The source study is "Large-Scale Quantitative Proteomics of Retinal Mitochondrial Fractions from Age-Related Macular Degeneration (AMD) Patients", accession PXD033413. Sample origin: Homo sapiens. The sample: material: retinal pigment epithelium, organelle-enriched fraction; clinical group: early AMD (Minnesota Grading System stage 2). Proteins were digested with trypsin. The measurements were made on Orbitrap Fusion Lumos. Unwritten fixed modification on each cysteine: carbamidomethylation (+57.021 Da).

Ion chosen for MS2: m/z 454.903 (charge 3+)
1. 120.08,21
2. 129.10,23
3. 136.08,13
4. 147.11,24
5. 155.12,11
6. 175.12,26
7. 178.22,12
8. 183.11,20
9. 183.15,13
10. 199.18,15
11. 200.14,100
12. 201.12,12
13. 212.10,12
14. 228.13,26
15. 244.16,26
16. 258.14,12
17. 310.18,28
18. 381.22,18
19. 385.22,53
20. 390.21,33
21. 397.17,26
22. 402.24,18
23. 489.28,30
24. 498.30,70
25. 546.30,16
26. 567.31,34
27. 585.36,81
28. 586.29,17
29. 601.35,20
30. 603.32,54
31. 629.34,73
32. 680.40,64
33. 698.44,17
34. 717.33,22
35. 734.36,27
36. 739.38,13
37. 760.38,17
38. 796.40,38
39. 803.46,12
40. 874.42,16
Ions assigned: y1 = 175.12; y3 = 390.21; y4 = 489.28; y5 = 603.32; y6 = 734.36; b3 = 385.22; b4 = 498.30; b5 = 629.34; b6 = 760.38; b7 = 874.42; y5-NH3 = 586.29; y6-NH3 = 717.33; a5 = 601.35
Assignment: RLDLMMNVNTR
Match confidence: very high, 99%
Mods: none | Monoisotopic mass: 1361.6908 Da | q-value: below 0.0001 | From protein: Hydroxysteroid dehydrogenase-like protein 2 (HSDL2, Q6YN16) | Protein positions: 117-127 | Species: Homo sapiens | Neutral mass: 1361.687 Da